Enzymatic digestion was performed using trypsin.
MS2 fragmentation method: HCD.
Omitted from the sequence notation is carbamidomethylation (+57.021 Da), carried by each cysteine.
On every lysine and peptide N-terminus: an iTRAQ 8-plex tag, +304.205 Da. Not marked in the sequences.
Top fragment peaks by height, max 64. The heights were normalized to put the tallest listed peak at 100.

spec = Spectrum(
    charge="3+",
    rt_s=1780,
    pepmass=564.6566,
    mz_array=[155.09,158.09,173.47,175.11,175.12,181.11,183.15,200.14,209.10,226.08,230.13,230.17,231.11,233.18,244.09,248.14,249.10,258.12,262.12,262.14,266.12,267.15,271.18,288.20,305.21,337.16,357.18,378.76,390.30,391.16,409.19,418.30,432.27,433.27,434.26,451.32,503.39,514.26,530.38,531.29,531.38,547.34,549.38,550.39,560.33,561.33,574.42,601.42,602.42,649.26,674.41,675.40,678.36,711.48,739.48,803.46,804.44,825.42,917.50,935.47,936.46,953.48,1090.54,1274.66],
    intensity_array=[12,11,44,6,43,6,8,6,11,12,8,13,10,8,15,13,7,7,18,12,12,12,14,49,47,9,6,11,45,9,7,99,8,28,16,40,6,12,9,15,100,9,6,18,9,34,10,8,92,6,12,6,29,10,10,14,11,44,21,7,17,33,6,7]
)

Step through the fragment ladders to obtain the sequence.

The precursor is at m/z 564.6566, its charge is 3+, and its neutral mass is 1690.948 Da.

Series: y; read from: C-terminus; start: water plus a proton (19.018):
y1 175.12: +156.10 = R
y2 288.20: +113.08 = L/I
y4 531.29: +243.09 = possibly D + Q, or E + N, or G + W
y5 678.36: +147.07 = F
y6 825.42: +147.06 = F
y7 953.48: +128.06 = Q
y8 1090.54: +137.06 = H
y10 1274.66: +184.12 = possibly A + L/I
Last y ion to MH+: 417.30 = L/I with the terminal +304.21

b series, read from the N-terminus, beginning at a proton (1.007):
b1 418.30: +417.29 = L/I with the terminal +304.21
b2 531.38: +113.08 = L/I
b3 602.42: +71.04 = A
b4 739.48: +137.06 = H

These singly charged ions give only part of the sequence: LLAHQFF<243.09>LR. L = Leu or Ile.

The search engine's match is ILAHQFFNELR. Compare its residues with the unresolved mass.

Gap 243.09 -> NE (243.086)
Peptide mass: 1690.946 Da (calculated).

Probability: 0.99
Assignments: b2 (531.38), b1 (418.30), b3 (602.42), y2 (288.20), cleaved tag (305.21), a1 (390.30), y6 (825.42), y1 (175.12), y7 (953.48), y5 (678.36), int. FN (262.12), y7-NH3 (936.46), int. NE (244.09), y4 (531.29), y2-NH3 (271.18), int. HQ (266.12), int. NE-H2O (226.08), y4-NH3 (514.26), y1-NH3 (158.09), int. AH (209.10), b4 (739.48), a3 (574.42), a4 (711.48), int. FNE (391.16), int. AHQ (337.16), int. FFN (409.19), y10 (1274.66), y7-H2O (935.47), int. NEL (357.18), a2 (503.39), y8 (1090.54), int. AH-CO (181.11)